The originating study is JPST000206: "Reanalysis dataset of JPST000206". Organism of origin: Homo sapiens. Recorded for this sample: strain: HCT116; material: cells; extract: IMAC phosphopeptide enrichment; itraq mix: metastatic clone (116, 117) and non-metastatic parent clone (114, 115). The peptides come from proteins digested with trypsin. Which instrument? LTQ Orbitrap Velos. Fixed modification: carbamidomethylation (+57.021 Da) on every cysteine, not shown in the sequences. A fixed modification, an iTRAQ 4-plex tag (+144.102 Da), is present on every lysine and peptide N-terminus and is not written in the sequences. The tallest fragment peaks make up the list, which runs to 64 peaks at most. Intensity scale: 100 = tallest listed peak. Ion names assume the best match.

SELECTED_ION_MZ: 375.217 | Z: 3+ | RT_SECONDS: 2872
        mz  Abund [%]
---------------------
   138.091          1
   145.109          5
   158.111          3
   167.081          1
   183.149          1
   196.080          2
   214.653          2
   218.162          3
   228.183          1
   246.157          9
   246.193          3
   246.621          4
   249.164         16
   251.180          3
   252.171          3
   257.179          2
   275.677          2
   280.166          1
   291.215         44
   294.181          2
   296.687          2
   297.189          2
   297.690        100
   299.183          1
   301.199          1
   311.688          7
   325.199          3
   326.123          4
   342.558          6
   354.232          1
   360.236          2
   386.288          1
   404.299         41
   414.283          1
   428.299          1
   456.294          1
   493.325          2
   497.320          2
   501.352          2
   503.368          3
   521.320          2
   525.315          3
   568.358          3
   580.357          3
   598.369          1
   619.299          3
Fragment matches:
291.215	y1
404.299	y2
501.352	y3
251.180	y3 2+
246.157	b1
456.294	b3
386.288	y2-H2O
325.199	b2-H2O
525.315	b4-H3PO4
218.162	a1
428.299	a3
342.558	p-H3PO4 3+
145.109	tag ion
Likeliest peptide: TPIS(+79.97)PLK, leaning / TPLS(+79.97)PLK, doubtful
The sequence fits with Ile and with Leu.